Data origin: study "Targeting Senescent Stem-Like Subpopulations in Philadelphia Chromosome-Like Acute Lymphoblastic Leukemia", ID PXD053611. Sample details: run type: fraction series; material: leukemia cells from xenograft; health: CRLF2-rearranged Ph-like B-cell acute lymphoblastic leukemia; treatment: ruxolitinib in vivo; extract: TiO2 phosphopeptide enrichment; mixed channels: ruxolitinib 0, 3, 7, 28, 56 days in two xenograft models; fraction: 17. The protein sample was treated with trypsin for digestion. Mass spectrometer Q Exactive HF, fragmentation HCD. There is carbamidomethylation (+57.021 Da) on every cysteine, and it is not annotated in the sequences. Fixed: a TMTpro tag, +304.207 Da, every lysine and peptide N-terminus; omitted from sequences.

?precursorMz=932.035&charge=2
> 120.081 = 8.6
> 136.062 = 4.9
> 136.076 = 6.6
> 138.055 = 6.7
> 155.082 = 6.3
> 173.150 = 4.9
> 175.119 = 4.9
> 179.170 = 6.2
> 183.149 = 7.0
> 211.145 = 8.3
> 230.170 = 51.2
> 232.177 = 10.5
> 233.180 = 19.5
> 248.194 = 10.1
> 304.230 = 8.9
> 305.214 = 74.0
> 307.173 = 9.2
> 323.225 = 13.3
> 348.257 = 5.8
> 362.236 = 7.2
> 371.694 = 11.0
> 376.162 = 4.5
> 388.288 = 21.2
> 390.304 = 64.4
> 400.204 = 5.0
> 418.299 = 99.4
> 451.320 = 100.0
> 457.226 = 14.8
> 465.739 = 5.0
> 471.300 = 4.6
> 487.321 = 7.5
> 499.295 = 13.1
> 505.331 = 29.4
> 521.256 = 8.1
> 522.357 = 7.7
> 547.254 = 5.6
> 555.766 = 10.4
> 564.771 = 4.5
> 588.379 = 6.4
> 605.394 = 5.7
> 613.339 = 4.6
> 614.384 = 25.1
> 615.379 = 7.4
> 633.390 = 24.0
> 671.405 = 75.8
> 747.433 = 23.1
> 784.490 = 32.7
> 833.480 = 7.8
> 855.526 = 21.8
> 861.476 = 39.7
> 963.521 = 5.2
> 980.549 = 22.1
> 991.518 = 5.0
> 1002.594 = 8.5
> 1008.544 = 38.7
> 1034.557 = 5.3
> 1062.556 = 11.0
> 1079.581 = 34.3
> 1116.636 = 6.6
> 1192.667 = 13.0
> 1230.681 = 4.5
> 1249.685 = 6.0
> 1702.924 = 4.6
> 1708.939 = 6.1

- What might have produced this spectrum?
  LSQNNFALGYK
Match confidence: 0.99

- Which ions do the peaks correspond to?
  451.32 → y1
614.38 → y2
671.41 → y3
784.49 → y4
855.53 → y5
1002.59 → y6
1116.64 → y7
1230.68 → y8
418.30 → b1
505.33 → b2
633.39 → b3
747.43 → b4
861.48 → b5
1008.54 → b6
1079.58 → b7
1192.67 → b8
1249.69 → b9
487.32 → b2-18
615.38 → b3-18
991.52 → b6-17
1062.56 → b7-17
390.30 → a1
605.39 → a3
833.48 → a5
980.55 → a6
376.16 → int(NNF)
120.08 → Imm-F
136.08 → Imm-Y
305.21 → cleaved tag

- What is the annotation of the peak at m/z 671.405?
  Ion: y3. m/z: 671.405. Corresponds to the last 3 residues (GYK), charge 1+.

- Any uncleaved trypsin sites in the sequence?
  No missed sites.